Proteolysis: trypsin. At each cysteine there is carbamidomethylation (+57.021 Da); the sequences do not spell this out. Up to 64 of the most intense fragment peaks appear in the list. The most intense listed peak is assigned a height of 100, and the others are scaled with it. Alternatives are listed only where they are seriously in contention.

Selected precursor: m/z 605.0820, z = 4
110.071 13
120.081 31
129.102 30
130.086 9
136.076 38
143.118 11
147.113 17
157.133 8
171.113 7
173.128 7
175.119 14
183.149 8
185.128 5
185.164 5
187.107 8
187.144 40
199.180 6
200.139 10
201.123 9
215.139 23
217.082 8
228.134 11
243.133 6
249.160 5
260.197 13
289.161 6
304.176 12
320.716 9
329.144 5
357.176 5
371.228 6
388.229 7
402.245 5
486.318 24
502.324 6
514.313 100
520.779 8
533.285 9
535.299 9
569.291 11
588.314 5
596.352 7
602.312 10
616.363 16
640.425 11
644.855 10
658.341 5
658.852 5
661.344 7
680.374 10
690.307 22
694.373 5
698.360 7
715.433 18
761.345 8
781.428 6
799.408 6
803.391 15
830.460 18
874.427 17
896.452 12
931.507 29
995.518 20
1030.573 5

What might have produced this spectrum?
RFPIPGKEDYIAVTDVNLEIK (very high)

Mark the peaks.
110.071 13 unknown
120.081 31 immonium F
129.102 30 y(1)-H2O+
130.086 9 y(1)-NH3+
136.076 38 immonium Y
143.118 11 internal AV-CO
147.113 17 y(1)+
157.133 8 internal IA-CO
171.113 7 internal AV
173.128 7 internal VT-CO
175.119 14 unknown
183.149 8 unknown
185.128 5 internal IA
185.164 5 unknown
187.107 8 unknown
187.144 40 unknown
199.180 6 unknown
200.139 10 internal NL-CO
201.123 9 internal VT
215.139 23 internal LE-CO
217.082 8 internal TD
228.134 11 internal NL
243.133 6 internal LE
249.160 5 unknown
260.197 13 y(2)+
289.161 6 unknown
304.176 12 b(2)+
320.716 9 unknown
329.144 5 internal DVN
357.176 5 internal NLE
371.228 6 y(3)-H2O+
388.229 7 unknown
402.245 5 unknown
486.318 24 a(4)+
502.324 6 y(4)+
514.313 100 b(4)+
520.779 8 b(9)++
533.285 9 unknown
535.299 9 unknown
569.291 11 unknown
588.314 5 unknown
596.352 7 unknown
602.312 10 b(10)++
616.363 16 y(5)+
640.425 11 unknown
644.855 10 unknown
658.341 5 unknown
658.852 5 b(11)++
661.344 7 unknown
680.374 10 y(12)-H2O++
690.307 22 internal PGKEDY
694.373 5 b(12)++
698.360 7 unknown
715.433 18 y(6)+
761.345 8 unknown
781.428 6 unknown
799.408 6 unknown
803.391 15 unknown
830.460 18 y(7)+
874.427 17 unknown
896.452 12 unknown
931.507 29 y(8)+
995.518 20 unknown
1030.573 5 y(9)+